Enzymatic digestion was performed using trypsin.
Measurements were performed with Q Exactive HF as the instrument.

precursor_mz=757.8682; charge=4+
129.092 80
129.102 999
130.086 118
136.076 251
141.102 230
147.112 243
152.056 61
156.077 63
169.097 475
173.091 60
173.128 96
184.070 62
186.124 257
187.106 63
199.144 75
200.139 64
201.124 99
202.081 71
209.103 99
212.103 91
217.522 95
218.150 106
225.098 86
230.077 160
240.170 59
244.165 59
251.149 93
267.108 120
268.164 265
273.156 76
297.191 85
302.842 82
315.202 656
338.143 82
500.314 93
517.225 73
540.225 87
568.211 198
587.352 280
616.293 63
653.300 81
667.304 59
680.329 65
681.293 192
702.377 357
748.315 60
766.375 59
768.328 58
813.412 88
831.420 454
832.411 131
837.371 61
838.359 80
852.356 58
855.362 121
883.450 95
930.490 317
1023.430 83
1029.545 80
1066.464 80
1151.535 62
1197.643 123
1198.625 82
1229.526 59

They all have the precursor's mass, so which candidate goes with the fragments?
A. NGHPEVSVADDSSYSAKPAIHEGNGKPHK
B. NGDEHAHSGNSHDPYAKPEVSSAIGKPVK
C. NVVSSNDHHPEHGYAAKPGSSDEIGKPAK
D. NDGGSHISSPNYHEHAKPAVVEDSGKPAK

Choose D, NDGGSHISSPNYHEHAKPAVVEDSGKPAK. Totals of matched b and y ions: 1 for A, 1 for B, 4 for C and 20 for D.

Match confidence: 99%
Peak assignments: 129.10: y1-H2O | 315.20: y3 | 169.10: PA internal | 831.42: y8 | 702.38: y7 | 930.49: y9 | 587.35: y6 | 268.16: PAV internal | 186.12: GK internal | 136.08: immonium Y | 147.11: y1 | 141.10: PA-CO internal | 568.21: b6 | 681.29: b7 | 230.08: b2 | 1197.64: y12 | 855.36: b9 | 267.11: HE internal | 130.09: y1-NH3 | 218.15: y2 | 209.10: HA internal | 201.12: y2-NH3 | 500.31: y5 | 251.15: HI internal | 212.10: PN internal | 813.41: y8-H2O | 225.10: SH internal | 297.19: y3-H2O | 338.14: EHA internal | 653.30: a7 | 1029.55: y10 | 1066.46: b11 | 273.16: SGK internal | 199.14: VV internal | 202.08: a2 | 200.14: y2-H2O | 748.32: b14^2 | 1229.53: b12 | 667.30: b19^3 | 852.36: b16^2 | 768.33: b8